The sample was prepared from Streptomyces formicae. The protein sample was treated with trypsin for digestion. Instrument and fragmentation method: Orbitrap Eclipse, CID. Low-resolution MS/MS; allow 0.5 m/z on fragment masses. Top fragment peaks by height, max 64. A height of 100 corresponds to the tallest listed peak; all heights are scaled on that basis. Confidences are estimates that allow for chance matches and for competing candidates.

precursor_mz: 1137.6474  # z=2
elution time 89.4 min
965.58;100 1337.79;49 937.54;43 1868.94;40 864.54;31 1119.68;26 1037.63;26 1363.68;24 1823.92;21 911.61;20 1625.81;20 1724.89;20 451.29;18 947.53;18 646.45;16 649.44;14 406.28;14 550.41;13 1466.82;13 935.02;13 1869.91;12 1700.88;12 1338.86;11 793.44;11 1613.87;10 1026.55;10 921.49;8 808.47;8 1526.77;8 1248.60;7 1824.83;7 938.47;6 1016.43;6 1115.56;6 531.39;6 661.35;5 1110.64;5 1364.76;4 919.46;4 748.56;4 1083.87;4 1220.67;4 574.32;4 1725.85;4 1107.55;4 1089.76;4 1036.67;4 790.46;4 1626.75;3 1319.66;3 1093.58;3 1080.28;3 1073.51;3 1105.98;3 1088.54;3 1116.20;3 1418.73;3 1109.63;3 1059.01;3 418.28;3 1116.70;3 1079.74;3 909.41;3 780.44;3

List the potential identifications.
(tmtpro)-TPASFEPTLDYVVVK(tmtpro), probability 0.99

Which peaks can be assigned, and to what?
- b1, 406.28
- y1, 451.29
- y2, 550.41
- b3, 574.32
- y3, 649.44
- b4, 661.35
- y4, 748.56
- a5, 780.44
- b5-H2O, 790.46
- b5, 808.47
- a6, 909.41
- y5, 911.61
- b6-H2O, 919.46
- y14^2+, 935.02
- b6, 937.54
- b6 isotope, 938.47
- b7-H2O, 1016.43
- y6, 1026.55
- a8, 1107.55
- a9, 1220.67
- b9, 1248.60
- y9, 1337.79
- y9 isotope, 1338.86
- b10, 1363.68
- b10 isotope, 1364.76
- y10, 1466.82
- b11, 1526.77
- y11, 1613.87
- b12, 1625.81
- b12 isotope, 1626.75
- y12, 1700.88
- b13, 1724.89
- b13 isotope, 1725.85
- b14, 1823.92
- b14 isotope, 1824.83
- y14, 1868.94
- y14 isotope, 1869.91

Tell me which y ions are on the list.
y1, y2, y3, y4, y5, y6, y9, y10, y11, y12 and y14.